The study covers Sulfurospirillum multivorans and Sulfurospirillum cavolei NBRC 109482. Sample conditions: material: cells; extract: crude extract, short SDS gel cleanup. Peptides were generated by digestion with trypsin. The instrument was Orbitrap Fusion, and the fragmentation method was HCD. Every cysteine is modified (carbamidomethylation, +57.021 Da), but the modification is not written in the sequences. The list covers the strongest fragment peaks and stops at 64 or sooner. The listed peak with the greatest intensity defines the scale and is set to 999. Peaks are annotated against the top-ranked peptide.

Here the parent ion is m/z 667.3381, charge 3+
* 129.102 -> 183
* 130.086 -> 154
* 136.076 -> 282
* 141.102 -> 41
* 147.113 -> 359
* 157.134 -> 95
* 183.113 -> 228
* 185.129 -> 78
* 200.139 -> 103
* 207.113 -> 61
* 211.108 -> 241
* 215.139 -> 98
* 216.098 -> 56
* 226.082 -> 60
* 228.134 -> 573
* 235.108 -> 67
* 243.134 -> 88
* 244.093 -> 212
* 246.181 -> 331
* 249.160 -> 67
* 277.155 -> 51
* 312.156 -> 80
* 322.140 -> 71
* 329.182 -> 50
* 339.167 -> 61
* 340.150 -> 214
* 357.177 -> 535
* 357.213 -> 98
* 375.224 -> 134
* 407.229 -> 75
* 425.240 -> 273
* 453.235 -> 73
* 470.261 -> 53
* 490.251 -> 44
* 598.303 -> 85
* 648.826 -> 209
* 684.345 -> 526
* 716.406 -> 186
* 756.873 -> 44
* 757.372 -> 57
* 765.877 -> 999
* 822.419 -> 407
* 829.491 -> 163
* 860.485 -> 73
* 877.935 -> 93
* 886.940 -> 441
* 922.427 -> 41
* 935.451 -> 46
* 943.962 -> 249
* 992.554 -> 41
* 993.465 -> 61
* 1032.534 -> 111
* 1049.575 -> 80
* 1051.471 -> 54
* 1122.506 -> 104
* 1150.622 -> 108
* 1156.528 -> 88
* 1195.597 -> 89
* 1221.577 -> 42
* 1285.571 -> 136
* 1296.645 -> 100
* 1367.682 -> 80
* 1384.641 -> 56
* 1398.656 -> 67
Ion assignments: y1 147.113, y2 246.181, y3 375.224, y4 490.251, y7 860.485, y9 1032.534, y10 1195.597, y10++ 598.303, y12 1367.682, y12++ 684.345, y13++ 765.877, y14++ 822.419, y15++ 886.940, y16++ 943.962, b2 228.134, b3 357.177, b4 470.261, y1-H2O 129.102, y1-NH3 130.086, y3-H2O 357.213, y13-H2O++ 756.873, y15-H2O++ 877.935, y16-NH3++ 935.451, b2-NH3 211.108, b3-H2O 339.167, b3-NH3 340.150, b4-NH3 453.235, b10-H2O 1122.506, a2 200.139, a3 329.182, int. YA-CO 207.113, int. LT 215.139, int. NE-CO 216.098, int. NE-H2O 226.082, int. YA 235.108, int. EL 243.134, int. NE 244.093, int. LY-CO 249.160, int. LY 277.155, int. TYG 322.140, Imm-Y 136.076, y13-H2O++ isotope 757.372
Rank 1: LNELYATYGDRLTDEVK
P(correct): 99%
Mass error: +1.3 ppm | Matched intensity: 77% | Backbone bonds with an ion: 12 of 16 | Protein match: Chemotaxis protein CheV (cheV, A0AA86E1B3) | Position in protein: 221-237 | Stretches of unproven order: A6-T7, G9-D10, R11-T13